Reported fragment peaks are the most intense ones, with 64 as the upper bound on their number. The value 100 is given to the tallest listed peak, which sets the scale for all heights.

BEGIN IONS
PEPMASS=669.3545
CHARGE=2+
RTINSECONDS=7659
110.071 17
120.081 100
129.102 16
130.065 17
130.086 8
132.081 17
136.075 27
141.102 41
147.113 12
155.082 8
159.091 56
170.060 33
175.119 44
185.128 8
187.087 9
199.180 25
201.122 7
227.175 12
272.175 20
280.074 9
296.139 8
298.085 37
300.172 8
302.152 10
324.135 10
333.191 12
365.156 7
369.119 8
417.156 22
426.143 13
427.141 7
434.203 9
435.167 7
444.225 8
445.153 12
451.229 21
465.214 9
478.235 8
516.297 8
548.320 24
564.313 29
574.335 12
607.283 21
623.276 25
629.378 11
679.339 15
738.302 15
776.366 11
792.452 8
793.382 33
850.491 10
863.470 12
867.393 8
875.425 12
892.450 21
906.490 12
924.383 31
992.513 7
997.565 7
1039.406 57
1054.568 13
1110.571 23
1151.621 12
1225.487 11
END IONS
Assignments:
120.081 imm(F)
129.102 y1-H2O
130.086 y1-NH3
136.075 imm(Y)
147.113 y1
159.091 imm(W)
302.152 internal-PGF
333.191 y2
444.225 y3-NH3
465.214 internal-PGFY
574.335 y4
850.491 y6
1054.568 y8
1151.621 y9
Sequence: WPGFYILQWK - 99%
Modifications: none | Formula: C70H92N14O13 | Theoretical neutral mass: 1336.6968 Da | Error: -1.8 ppm | Matched intensity: 27% | Bonds covered: 6 of 9 | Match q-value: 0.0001 | Stretches of unproven order: G3-F4, Y5-I6, L7-Q8
Likely co-fragmented peptide: LWDWDMWMR (2+, m/z 669.79): y1 175.119, b2 300.172, y4 623.276, y5 738.302, y6 924.383, y7 1039.406, y8 1225.487

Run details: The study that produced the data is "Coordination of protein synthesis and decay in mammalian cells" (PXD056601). Organism of origin: Mus musculus. Enzymatic digestion was performed using trypsin. The measurements used Orbitrap Exploris 480 as the mass spectrometer and HCD for fragmentation.